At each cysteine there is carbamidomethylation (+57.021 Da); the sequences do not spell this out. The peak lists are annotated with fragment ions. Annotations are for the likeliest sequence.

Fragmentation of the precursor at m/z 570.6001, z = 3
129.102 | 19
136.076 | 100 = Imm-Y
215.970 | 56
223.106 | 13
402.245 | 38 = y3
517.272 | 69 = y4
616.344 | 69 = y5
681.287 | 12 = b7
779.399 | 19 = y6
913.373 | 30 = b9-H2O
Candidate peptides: {"NTHGVDGYSYVDLNR": "90%"}
Modified residues: none
Calculated mass: 1708.7805 Da
Precursor error: -1.2 ppm
Matched intensity: 79%
Bond coverage: 5 of 14
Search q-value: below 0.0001
Source protein: Aspartyl/glutamyl-tRNA(Asn/Gln) amidotransferase subunit B (gatB, A0AAX1K3D7)
Organism: Streptococcus mutans
Order not shown by the fragments: N1-G7, Y8-S9, L13-R15

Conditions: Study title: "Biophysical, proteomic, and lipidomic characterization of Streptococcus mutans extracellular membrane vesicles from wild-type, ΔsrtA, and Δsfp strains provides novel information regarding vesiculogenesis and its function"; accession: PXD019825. Species sampled: Streptococcus mutans serotype C. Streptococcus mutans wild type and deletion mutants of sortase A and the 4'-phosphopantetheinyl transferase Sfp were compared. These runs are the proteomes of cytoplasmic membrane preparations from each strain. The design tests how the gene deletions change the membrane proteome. Recorded for this sample: material: cytoplasmic membrane; medium: Terleckyj defined medium; genotype: srtA deletion. For digestion, trypsin was used. Spectrometer: Q Exactive HF.